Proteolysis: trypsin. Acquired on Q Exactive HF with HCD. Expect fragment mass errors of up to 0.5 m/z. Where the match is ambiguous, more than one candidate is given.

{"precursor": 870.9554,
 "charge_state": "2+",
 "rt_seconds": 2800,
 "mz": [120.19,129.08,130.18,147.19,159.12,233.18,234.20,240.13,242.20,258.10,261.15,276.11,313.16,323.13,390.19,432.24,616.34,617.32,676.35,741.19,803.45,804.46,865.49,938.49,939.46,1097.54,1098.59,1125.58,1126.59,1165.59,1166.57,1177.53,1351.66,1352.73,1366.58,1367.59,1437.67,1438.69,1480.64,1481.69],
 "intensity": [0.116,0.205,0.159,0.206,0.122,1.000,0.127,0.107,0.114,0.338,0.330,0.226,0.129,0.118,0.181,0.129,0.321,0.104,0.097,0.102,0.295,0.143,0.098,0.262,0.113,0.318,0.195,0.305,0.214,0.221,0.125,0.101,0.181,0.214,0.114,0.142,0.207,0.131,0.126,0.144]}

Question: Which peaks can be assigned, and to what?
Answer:
147.19,y1 +K
276.11,y2 +E
432.24,y4 +GV
616.34,y6 +PS
938.49,y9 +PPQ
1165.59,y11 +AR
1351.66,y12 +W
676.35,y12^2
1480.64,y13 +E
741.19,y13^2
261.15,b2 +FI
390.19,b3 +E
803.45,b6 +WAR
1125.58,b9 +PPQ
1366.58,b12 +PSG
129.08,y1-H2O
258.10,y2-H2O
233.18,a2
1097.54,a9
159.12,imm W
617.32,y6 M+1
804.46,b6 M+1
939.46,y9 M+1
1126.59,b9 M+1
1166.57,y11 M+1
1481.69,y13 M+1

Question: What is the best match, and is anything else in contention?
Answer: FIEWARPPQPSGVEK [confident, 99%]

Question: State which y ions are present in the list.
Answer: y1, y2, y4, y6, y9, y11, y12 and y13.

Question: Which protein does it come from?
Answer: Sulfotransferase 1C2 (SULT1C2, O00338), residues 82 to 96.

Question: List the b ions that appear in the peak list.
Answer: b2, b3, b6, b9 and b12.